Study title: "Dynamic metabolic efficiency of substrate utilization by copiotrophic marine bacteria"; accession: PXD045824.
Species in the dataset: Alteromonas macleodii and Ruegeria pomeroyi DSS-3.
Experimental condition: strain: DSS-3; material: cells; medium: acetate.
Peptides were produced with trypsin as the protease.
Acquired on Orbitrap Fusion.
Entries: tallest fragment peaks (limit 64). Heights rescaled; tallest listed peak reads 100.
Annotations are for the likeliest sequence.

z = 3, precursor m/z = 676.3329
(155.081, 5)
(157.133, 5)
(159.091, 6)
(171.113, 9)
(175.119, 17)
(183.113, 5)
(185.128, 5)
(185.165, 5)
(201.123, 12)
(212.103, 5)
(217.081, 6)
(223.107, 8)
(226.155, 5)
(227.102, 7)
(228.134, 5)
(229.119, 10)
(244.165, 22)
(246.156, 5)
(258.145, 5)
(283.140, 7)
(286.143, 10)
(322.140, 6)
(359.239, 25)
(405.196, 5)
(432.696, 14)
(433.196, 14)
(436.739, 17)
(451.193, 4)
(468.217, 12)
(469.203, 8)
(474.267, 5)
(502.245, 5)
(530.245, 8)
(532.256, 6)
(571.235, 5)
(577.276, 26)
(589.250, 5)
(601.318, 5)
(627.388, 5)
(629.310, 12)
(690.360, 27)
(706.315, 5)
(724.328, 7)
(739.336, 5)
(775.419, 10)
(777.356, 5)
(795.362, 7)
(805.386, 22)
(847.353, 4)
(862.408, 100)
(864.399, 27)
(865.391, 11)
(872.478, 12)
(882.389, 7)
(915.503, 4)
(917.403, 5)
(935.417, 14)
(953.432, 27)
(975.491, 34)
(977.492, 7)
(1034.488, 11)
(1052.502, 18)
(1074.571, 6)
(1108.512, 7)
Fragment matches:
  175.119 y1 +R
  246.156 y2 +A
  359.239 y3 +I
  474.267 y4 +D
  577.276 y5 +C
  690.360 y6 +I
  805.386 y7 +D
  862.408 y8 +G
  975.491 y9 +L
  155.081 b2 +GP
  212.103 b3 +G
  283.140 b4 +A
  469.203 b6 +GE
  724.328 b9 +GPT
  795.362 b10 +A
  882.389 b11 +S
  953.432 b12 +A
  1052.502 b13 +V
  451.193 b6-H2O
  706.315 b9-H2O
  777.356 b10-H2O
  935.417 b12-H2O
  1034.488 b13-H2O
  157.133 internal-IA-CO
  171.113 internal-AV
  185.128 internal-IA
  201.123 internal-DI-CO
  229.119 internal-DI
  258.145 internal-SAV
Candidate: GPGAGEGPTASAVLGDICDIAR (0.99)
Modifications: none | Precursor mass error: -1.0 ppm | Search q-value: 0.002 | Source protein: Homoserine dehydrogenase (hom, Q5LSN3) | Residues: 300-321 | Species: Ruegeria pomeroyi | Measured neutral mass: 2025.977 Da | Residues the ladder does not order: G1-P2, G5-E6, G7-T9